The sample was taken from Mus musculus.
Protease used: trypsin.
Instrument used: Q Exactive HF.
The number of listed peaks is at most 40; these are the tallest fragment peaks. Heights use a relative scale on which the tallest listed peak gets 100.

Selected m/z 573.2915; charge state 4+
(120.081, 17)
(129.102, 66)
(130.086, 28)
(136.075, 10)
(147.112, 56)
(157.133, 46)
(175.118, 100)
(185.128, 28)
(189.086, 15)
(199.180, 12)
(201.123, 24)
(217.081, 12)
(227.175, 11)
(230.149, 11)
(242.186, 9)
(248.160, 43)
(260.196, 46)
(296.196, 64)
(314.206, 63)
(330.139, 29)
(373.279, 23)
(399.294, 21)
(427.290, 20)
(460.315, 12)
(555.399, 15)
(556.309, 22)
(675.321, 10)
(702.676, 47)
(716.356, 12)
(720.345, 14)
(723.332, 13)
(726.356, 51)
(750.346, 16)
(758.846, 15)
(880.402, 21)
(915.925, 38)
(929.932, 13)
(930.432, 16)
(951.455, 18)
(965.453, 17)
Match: IASGRPYNPSMSRPDAWGVTK (confidence 90%)
Chemical formula: C100H156N30O30S
Matched intensity: 36%
Cleavages seen: 5 of 20
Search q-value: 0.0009
Residues the ladder does not order: S3-N8, P9-V19
Peaks accounted for: 129.102: y1-18; 130.086: y1-17; 136.075: imm. Y; 147.112: y1; 157.133: a2; 185.128: b2; 230.149: y2-18; 248.160: y2; 702.676: y19(3+); 716.356: y13(2+); 726.356: y20(3+)